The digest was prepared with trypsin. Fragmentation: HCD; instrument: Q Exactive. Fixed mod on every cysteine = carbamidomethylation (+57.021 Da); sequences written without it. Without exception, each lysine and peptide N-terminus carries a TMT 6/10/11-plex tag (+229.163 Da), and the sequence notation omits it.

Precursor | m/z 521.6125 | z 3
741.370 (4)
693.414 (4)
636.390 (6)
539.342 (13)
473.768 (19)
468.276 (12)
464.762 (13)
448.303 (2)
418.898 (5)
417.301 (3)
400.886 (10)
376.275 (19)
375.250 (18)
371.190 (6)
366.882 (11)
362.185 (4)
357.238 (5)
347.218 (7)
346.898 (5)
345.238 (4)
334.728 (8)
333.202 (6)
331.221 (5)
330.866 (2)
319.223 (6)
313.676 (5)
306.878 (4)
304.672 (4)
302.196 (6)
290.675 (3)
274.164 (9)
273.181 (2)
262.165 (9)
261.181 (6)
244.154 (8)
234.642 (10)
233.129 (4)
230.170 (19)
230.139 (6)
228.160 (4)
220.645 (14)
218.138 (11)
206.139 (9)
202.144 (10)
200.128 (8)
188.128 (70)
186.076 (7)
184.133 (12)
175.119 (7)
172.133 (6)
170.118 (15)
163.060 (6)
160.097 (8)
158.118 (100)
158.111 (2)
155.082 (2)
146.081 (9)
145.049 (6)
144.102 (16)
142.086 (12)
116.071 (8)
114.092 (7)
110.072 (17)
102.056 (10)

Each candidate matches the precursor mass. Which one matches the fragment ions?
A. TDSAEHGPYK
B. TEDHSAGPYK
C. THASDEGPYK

THASDEGPYK, choice C.

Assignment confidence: very high, 99%
Interpreted peaks: 376.275 (y1); 539.342 (y2); 636.390 (y3); 693.414 (y4); 331.221 (b1); 468.276 (b2); 234.642 (b2(2+)); 313.676 (b4(2+)); 741.370 (b5); 371.190 (b5(2+)); 304.672 (b4-H2O(2+)); 362.185 (b5-H2O(2+)); 102.056 (imm(E)); 110.072 (imm(H)); 230.170 (cleaved tag)